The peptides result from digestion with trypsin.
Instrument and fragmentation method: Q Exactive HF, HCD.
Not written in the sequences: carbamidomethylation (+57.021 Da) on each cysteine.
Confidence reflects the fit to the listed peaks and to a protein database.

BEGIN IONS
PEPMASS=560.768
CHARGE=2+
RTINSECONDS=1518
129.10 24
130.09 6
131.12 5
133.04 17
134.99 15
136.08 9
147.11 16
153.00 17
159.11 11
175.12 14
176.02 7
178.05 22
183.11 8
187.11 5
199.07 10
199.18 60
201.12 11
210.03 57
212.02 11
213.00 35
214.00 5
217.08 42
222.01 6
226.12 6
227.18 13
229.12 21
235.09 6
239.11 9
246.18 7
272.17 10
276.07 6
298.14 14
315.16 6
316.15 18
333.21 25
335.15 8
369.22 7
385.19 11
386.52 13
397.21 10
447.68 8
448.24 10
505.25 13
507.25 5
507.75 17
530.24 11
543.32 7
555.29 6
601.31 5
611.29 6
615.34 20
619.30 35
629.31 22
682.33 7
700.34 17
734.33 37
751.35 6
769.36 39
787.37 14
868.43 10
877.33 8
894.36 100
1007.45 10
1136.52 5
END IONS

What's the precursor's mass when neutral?
Neutral mass: 1119.521 Da; formula: (m/z − 1.00728) × 2.

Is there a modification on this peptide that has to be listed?
The answer is no.

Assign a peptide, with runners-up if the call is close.
* LLCDNGLCR, probability 99%

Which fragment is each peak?
Imm-C(cam) (133.04); y1 (175.12); a2 (199.18); b2 (227.18); y2 (335.15); y7++ (447.68); y3 (448.24); y4 (505.25); y5 (619.30); y6 (734.33); b7-NH3 (769.36); y7-NH3 (877.33); y7 (894.36); y8 (1007.45)

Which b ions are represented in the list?
b2.

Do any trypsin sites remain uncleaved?
No missed sites.